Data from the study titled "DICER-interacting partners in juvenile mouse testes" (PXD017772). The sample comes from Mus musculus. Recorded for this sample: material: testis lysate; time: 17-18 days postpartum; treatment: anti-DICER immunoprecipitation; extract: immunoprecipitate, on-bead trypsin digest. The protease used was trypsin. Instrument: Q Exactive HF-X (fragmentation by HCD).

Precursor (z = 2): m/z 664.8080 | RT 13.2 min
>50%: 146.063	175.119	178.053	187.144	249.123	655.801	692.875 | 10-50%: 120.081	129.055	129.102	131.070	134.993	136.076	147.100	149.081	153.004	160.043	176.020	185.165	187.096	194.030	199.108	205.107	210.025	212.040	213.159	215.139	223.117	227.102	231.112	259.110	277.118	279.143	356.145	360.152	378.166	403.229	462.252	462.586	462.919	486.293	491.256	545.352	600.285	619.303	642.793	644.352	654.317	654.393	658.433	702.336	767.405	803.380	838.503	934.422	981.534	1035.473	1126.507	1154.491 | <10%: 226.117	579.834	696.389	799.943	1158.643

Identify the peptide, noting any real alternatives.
{"EFTMTC[Carbamidomethyl]RVER": 0.99}

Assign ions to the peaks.
120.081 imm(F) | 175.119 y1 | 249.123 a2 | 259.110 b2-H2O | 277.118 b2 | 360.152 b3-H2O | 378.166 b3 | 403.229 y3 | 600.285 y9 2+ | 655.801 precursor-H2O 2+ | 702.336 y5-NH3 | 803.380 y6-NH3 | 934.422 y7-NH3 | 1035.473 y8-NH3 | 1126.507 a9 | 1154.491 b9

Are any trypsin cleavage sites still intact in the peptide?
1 left uncut: after R7.

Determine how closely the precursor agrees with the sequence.
The computed m/z is 664.8079; the error is therefore +0.1 ppm.

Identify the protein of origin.
RISC-loading complex subunit TARBP2 (Tarbp2, P97473), residues 190 to 199.

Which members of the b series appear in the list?
b2, b3 and b9.